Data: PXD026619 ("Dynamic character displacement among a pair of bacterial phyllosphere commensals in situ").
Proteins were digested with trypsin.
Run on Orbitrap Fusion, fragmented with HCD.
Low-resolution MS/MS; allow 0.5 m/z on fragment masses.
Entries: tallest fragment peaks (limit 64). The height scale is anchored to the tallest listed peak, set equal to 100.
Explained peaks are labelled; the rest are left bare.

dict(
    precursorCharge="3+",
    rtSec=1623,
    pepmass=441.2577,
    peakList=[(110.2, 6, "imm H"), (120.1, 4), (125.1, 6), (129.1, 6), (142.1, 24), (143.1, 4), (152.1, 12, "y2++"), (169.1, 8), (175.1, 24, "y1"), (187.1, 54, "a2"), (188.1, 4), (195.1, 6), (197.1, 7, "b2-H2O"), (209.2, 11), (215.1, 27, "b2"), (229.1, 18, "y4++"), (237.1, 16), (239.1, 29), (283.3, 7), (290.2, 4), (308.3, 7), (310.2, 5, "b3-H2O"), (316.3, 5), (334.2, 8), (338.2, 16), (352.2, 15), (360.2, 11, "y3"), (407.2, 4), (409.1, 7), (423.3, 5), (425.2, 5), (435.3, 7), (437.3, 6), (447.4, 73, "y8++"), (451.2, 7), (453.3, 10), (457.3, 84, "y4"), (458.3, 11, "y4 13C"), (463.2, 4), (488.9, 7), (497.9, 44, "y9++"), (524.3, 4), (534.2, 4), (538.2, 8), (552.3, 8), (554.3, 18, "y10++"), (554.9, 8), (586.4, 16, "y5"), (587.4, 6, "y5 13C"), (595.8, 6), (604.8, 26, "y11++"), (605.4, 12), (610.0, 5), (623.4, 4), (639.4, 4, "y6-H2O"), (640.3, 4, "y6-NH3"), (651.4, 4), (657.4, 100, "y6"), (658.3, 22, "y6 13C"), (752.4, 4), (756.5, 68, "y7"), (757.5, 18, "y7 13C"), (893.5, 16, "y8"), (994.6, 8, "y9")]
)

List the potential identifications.
LTITHVAEPGKR, probability 99%

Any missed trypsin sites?
Missed sites: 1, after K11.